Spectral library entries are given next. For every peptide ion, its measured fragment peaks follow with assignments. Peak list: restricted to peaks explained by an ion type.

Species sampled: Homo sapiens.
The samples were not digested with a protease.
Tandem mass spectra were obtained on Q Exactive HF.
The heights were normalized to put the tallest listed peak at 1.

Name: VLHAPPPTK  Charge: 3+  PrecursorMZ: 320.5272
70.0658 | 1.000 (P immonium)
72.0814 | 0.490 (V immonium)
74.0607 | 0.029 (y(1)^2)
84.0813 | 0.148 (K-17 immonium)
86.0970 | 0.179 (L/I immonium)
110.0716 | 0.155 (H immonium)
129.1024 | 0.171 (y(1)-18)
130.0862 | 0.084 (y(1)-17)
147.1127 | 0.153 (y(1))
171.1128 | 0.048 (PT-28 internal)
181.1083 | 0.029 (HA-28 internal)
199.1078 | 0.061 (PT internal)
209.1034 | 0.077 (HA internal)
223.1555 | 0.018 (LH-28 internal)
230.1498 | 0.041 (y(2)-18)
248.1604 | 0.164 (y(2))
251.1502 | 0.125 (LH internal)
322.1876 | 0.046 (LHA internal)
345.2129 | 0.300 (y(3))
350.2183 | 0.162 (b(3))
393.2596 | 0.018 (a(4))
421.2555 | 0.153 (b(4))
424.2550 | 0.021 (y(4)-18)
442.2657 | 0.187 (y(4))
490.3109 | 0.021 (a(5))
518.3063 | 0.038 (b(5))
539.3198 | 0.099 (y(5))
610.3548 | 0.041 (y(6))
Reliability: 99%

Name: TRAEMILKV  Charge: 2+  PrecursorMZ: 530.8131
74.0609 | 0.032 (a(1))
84.0451 | 0.089 (E-18 immonium)
84.0815 | 0.408 (K-17 immonium)
86.0971 | 0.613 (L/I immonium)
102.0555 | 0.029 (E immonium)
104.0535 | 0.041 (M immonium)
118.0869 | 0.031 (y(1))
229.1547 | 0.063 (y(2)-17)
246.1816 | 0.275 (y(2))
359.2647 | 0.046 (y(3))
458.2368 | 0.062 (b(4))
589.2763 | 0.217 (b(5))
674.3657 | 0.182 (a(6))
702.3621 | 0.623 (b(6))
787.4510 | 0.358 (a(7))
815.4462 | 1.000 (b(7))
1060.6210 | 0.092 (precursor)
Reliability: 99%